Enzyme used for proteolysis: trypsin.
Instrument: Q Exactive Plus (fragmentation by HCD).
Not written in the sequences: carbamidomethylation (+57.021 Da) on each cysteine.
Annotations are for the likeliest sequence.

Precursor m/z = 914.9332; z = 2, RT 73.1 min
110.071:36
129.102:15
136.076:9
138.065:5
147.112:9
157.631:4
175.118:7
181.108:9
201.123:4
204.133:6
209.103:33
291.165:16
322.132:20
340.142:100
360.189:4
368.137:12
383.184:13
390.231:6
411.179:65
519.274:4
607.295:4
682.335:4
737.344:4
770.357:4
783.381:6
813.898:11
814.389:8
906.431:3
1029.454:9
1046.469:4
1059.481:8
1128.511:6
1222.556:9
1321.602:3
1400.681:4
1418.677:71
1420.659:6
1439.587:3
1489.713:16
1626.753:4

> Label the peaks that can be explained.
147.112 is y1 +K, 204.133 is y2 +G, 291.165 is y3 +S, 390.231 is y4 +V, 519.274 is y5 +E, 682.335 is y6 +Y, 783.381 is y7 +T, 1059.481 is y9 +FE, 1222.556 is y10 +Y, 1418.677 is y12 +PV, 1489.713 is y13 +A, 1626.753 is y14 +H, 813.898 is y14 2+, 340.142 is b3 +AMH, 411.179 is b4 +A, 607.295 is b6 +PV, 770.357 is b7 +Y, 1046.469 is b9 +FE, 129.102 is y1-H2O, 1400.681 is y12-H2O, 322.132 is b3-H2O, 383.184 is a4, 181.108 is internal-HA-CO, 209.103 is internal-HA, 360.189 is internal-PVY, 737.344 is internal-PVYFET, 110.071 is immonium H, 136.076 is immonium Y

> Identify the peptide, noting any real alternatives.
AMHAPVYFETYEVSGK
How sure: secure
Alternatives: none in contention

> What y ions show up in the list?
y1, y2, y3, y4, y5, y6, y7, y9, y10, y12, y13 and y14.

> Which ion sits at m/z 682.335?
Ion y6 is the peak at m/z 682.335: the last 6 residues (YEVSGK), charge 1+.